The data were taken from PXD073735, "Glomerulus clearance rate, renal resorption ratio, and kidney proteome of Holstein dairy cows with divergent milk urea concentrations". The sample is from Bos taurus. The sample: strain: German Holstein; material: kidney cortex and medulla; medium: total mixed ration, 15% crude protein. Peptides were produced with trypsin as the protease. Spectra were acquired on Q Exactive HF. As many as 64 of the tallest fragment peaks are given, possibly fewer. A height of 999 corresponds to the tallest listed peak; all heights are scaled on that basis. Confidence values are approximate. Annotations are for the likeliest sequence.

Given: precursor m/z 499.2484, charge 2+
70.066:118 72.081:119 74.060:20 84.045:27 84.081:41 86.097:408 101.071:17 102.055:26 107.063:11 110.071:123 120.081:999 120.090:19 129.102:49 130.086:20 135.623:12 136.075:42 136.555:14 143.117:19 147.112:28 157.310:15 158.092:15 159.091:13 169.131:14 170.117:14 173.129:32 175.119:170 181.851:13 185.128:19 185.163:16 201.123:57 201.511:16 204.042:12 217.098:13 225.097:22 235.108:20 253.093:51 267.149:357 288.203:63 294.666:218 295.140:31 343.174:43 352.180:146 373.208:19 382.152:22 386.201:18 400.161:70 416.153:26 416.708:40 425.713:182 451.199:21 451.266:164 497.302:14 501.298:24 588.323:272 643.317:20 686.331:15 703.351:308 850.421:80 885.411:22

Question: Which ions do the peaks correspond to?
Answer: 120.081 F immonium; 86.097 L/I immonium; 267.149 a2; 703.351 y5; 588.323 y4; 294.666 y4 2+; 425.713 y6 2+; 175.119 y1; 451.266 y3; 352.180 y5 2+; 110.071 H immonium; 850.421 y6; 400.161 FDH internal; 288.203 y2; 253.093 DH internal; 343.174 y5-H2O 2+; 136.075 Y immonium; 416.708 y6-H2O 2+; 295.140 b2; 416.153 DHY internal; 225.097 DH-CO internal; 686.331 y5-NH3; 158.092 y1-NH3

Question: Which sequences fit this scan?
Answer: FFDHYIR
Chance of being right: 99%

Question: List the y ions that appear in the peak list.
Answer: y1, y2, y3, y4, y5 and y6.

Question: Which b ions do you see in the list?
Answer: b2.

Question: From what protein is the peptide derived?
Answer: Kynurenine aminotransferase 1 (KYAT1, A0AAA9TKC4), residues 407 to 413 (not unique: other genes encoding it, 1).